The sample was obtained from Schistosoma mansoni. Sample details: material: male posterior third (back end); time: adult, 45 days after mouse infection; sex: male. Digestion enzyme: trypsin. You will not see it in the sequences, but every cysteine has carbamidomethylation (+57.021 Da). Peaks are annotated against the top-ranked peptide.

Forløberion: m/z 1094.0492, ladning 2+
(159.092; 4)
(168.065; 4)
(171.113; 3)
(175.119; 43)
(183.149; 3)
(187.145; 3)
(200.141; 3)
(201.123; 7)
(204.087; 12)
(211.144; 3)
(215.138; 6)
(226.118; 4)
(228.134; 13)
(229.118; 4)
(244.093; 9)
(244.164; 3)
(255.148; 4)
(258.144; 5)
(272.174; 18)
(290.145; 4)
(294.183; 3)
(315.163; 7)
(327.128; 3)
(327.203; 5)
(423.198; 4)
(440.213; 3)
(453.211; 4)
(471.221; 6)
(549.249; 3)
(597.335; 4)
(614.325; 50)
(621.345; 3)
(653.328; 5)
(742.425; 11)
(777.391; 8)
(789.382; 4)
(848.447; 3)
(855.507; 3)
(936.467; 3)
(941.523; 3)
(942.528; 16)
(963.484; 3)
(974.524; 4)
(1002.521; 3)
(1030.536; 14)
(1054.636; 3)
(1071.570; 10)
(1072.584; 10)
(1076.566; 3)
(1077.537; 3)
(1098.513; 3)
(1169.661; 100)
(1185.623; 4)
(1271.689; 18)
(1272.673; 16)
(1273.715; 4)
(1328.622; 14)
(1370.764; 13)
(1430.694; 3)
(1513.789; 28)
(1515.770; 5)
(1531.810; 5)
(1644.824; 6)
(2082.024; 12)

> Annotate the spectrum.
175.12,y1 +R
290.15,y2 +D
614.33,y5 +PQV
742.43,y6 +K
855.51,y7 +I
942.53,y8 +S
1071.57,y9 +E
1271.69,y11 +SI
1370.76,y12 +V
1644.82,y14 +NC
1513.79,y13-NH3
1098.51,b9-H2O
272.17,a2
440.21,internal-PQVD
471.22,internal-LNEN
159.09,immonium W

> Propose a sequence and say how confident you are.
1. WLNENCVSIESIKPQVDR (confidence 0.99)